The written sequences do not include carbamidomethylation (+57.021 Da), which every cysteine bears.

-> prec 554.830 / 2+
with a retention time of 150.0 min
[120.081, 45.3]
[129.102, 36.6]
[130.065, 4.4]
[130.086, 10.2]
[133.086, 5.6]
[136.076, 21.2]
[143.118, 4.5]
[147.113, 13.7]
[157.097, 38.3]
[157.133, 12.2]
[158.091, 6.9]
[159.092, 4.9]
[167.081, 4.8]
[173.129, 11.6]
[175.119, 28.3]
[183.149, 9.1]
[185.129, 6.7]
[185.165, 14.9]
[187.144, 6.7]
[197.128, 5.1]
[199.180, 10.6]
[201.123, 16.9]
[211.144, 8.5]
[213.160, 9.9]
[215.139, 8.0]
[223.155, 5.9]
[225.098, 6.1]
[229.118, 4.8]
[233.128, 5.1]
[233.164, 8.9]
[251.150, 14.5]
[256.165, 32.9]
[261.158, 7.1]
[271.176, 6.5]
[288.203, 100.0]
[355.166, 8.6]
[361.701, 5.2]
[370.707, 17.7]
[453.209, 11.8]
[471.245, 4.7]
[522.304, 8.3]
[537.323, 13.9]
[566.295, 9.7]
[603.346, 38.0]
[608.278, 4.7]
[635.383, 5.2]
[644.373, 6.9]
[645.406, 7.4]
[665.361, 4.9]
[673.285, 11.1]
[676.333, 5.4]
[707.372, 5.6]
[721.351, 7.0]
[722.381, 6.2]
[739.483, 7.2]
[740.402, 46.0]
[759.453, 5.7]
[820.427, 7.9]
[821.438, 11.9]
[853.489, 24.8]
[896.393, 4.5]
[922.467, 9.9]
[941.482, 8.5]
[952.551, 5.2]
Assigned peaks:
175.119: y1
288.203: y2
603.346: y5
740.402: y6
370.707: y6++
853.489: y7
952.551: y8
157.097: b1
256.165: b2
158.091: y1-NH3
271.176: y2-NH3
361.701: y6-H2O++
129.102: a1
173.129: int(SL-CO)
185.165: int(VL-CO)
201.123: int(SL)
213.160: int(VL)
223.155: int(LH-CO)
225.098: int(HS)
229.118: int(LD)
251.150: int(LH)
453.209: int(HSLD)
Peptide: [+43.0058]-IVLHSLDLR
Assignment confidence: probable, 90%
Formula: C49H85N15O14 | Theoretical neutral mass: 1107.6400 Da | Explained intensity: 57% | Protein match: tRNA (guanine(26)-N(2))-dimethyltransferase (TRMT1, Q9NXH9) | Protein's organism: Homo sapiens | Measured neutral mass: 1107.645 Da | Stretches of unproven order: S5-D7

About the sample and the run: The origin of the sample is Homo sapiens. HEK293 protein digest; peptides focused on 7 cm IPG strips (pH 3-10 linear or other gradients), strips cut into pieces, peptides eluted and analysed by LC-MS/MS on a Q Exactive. Recorded for this sample: run type: fraction series; strain: HEK293; material: cells; dose: 250 µg peptide; fraction: 04. The digesting enzyme was trypsin. MS/MS fragmentation: HCD.